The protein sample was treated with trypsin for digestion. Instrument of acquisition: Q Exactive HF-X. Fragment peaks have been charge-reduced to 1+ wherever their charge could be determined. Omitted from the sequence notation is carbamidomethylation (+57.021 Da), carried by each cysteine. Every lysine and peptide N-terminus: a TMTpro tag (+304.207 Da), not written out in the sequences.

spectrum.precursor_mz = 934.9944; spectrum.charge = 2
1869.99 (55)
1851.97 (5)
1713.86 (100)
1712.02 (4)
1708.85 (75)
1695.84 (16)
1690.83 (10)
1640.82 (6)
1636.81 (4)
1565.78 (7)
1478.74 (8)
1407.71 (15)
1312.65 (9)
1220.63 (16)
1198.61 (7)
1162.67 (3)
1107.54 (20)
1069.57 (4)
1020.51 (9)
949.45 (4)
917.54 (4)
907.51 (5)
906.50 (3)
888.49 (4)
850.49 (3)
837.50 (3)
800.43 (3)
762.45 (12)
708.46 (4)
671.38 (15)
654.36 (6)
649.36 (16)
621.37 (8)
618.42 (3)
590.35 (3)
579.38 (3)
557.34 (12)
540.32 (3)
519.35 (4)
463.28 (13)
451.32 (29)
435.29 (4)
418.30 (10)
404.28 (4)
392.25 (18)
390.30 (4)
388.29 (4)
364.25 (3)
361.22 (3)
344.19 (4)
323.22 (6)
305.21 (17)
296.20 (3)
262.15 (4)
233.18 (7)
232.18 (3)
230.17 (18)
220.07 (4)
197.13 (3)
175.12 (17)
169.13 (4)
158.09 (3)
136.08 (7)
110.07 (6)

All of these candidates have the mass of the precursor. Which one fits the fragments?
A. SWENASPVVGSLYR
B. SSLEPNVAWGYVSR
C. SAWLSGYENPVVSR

(C)

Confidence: 99%
Explained peaks: 136.08 Imm-Y; 158.09 y1-NH3; 175.12 y1; 262.15 y2; 296.20 internal PVV; 305.21 tag ion; 344.19 y3-NH3; 361.22 y3; 364.25 a1; 392.25 b1; 435.29 a2; 463.28 b2; 540.32 y5-NH3; 557.34 y5; 621.37 a3; 649.36 b3; 654.36 y6-NH3; 671.38 y6; 762.45 b4; 800.43 y7; 888.49 b6-H2O; 906.50 b6; 1020.51 y9; 1069.57 b7; 1107.54 y10; 1198.61 b8; 1220.63 y11; 1312.65 b9